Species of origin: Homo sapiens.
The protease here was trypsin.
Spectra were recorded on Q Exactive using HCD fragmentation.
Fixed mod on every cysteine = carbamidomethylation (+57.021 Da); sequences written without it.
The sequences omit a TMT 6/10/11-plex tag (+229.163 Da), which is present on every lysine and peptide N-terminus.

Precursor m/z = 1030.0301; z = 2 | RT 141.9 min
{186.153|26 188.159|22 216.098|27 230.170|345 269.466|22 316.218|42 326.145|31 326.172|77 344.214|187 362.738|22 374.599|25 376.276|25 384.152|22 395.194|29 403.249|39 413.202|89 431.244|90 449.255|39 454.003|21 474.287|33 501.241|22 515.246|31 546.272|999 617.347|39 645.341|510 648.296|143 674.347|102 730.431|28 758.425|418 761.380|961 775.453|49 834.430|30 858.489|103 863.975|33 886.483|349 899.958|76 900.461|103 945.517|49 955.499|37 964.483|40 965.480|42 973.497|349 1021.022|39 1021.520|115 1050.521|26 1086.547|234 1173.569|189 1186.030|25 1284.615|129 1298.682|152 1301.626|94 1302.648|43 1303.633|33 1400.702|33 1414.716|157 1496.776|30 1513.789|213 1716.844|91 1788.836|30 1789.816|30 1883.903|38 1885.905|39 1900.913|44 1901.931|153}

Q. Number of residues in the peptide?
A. The peptide has 17 residues.

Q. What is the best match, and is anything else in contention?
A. NSDVLQSPLDSAARDEL
Estimated confidence: secure, 99%

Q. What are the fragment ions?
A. 216.098 is int. QS, 230.170 is cleaved tag, 316.218 is a1, 326.172 is int. PLD, 344.214 is b1, 403.249 is a2, 413.202 is int. SPLD, 431.244 is b2, 515.246 is y4-17, 546.272 is b3, 617.347 is a4, 645.341 is b4, 674.347 is y6, 730.431 is a5, 758.425 is b5, 761.380 is y7, 858.489 is a6, 886.483 is b6, 899.958 is b15(2+), 900.461 is b15(2+) isotope, 955.499 is b7-18, 964.483 is b16(2+), 1021.022 is parent-18(2+), 1021.520 is parent-17(2+), 1086.547 is y10, 1173.569 is y11, 1284.615 is y12-17, 1298.682 is b10, 1301.626 is y12, 1414.716 is y13, 1513.789 is y14